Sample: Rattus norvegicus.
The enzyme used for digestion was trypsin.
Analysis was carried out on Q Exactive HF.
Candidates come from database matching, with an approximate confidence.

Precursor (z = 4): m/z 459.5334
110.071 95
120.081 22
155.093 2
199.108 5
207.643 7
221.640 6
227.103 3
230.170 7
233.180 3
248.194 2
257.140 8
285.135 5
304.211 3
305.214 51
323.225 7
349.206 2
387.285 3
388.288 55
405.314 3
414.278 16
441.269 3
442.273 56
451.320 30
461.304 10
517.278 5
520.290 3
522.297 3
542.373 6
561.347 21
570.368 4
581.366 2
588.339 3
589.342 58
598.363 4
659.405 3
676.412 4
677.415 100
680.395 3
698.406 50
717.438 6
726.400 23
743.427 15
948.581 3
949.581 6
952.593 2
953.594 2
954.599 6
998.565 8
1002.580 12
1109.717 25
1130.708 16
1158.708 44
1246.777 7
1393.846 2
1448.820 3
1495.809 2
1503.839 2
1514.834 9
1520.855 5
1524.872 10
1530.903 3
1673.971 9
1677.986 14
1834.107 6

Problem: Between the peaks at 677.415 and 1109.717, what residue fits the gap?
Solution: The distance between the peaks is 432.302, which fits the residue mass of lysine (K) with a TMTpro tag, 432.302.

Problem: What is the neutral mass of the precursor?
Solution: 1834.104 Da; that is (m/z − 1.00728) times 4.

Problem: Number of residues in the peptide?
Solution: Its length is 7 residues.

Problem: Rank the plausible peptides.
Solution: (+304.21)-HFHK(+304.21)PEK(+304.21) (very strong)

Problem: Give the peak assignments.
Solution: 451.320 -> y_1 +K(+304.21), 677.415 -> y_3 +PE, 1109.717 -> y_4 +K(+304.21), 1246.777 -> y_5 +H, 1393.846 -> y_6 +F, 442.273 -> b_1 +(+304.21)-H, 221.640 -> b_1^2, 589.342 -> b_2 +F, 726.400 -> b_3 +H, 1158.708 -> b_4 +K(+304.21), 659.405 -> y_3-18, 414.278 -> a_1, 561.347 -> a_2, 698.406 -> a_3, 1130.708 -> a_4, 199.108 -> int(PE-28), 227.103 -> int(PE), 257.140 -> int(FH-28), 285.135 -> int(FH), 542.373 -> int(HK(+304.21)-28), 570.368 -> int(HK(+304.21)), 717.438 -> int(FHK(+304.21)), 110.071 -> H immonium, 120.081 -> F immonium, 305.214 -> cleaved tag